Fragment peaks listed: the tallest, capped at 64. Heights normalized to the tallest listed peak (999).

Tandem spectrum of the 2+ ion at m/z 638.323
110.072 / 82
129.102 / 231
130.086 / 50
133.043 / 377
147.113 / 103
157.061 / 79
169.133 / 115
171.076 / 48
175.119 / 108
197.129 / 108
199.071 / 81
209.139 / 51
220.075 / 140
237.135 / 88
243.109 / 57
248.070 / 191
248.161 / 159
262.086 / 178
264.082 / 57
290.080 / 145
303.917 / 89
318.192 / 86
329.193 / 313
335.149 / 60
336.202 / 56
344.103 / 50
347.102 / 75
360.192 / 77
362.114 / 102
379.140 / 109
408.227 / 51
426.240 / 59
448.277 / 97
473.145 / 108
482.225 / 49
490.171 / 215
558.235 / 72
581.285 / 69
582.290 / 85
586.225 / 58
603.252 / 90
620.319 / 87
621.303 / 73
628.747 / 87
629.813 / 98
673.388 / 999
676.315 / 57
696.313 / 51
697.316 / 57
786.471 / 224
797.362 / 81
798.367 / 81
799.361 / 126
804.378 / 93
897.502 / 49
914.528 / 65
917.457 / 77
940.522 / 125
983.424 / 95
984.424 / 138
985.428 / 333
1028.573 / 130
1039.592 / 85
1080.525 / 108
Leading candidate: C[Carbamidomethyl]SNQLPQSITK (prob. 0.99)
Modifications: carbamidomethylation on C1; Intensity explained: 46%; Cleavages seen: 7 of 10; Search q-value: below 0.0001; Protein's organism: Mus musculus; Observed mass: 1274.631 Da; Order taken from the database: C1-S2, P6-Q7, S8-I9
Ion assignments:
129.10	y1-H2O
130.09	y1-NH3
133.04	a1
147.11	y1
220.08	a2
243.11	NQ internal
248.07	b2
248.16	y2
344.10	b3-H2O
362.11	b3
448.28	y4
473.15	b4-NH3
490.17	b4
586.23	b5-NH3
603.25	b5
629.81	prec-NH3 2+
673.39	y6
786.47	y7
897.50	y8-NH3
914.53	y8
1028.57	y9
Further peaks fit a co-eluting peptide: C[Carbamidomethyl]EGETDFVC[Carbamidomethyl]R (2+, m/z 636.75): y1 175.12, b2 290.08, y2 335.15, b3 347.10, y4 581.29, y5 696.31, y6 797.36, y8 983.42

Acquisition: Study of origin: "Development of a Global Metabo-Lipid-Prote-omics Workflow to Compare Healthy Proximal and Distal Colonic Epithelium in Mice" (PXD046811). The sample was prepared from Mus musculus. For digestion, trypsin was used. MS2 spectra: HCD, acquired on Q Exactive HF-X.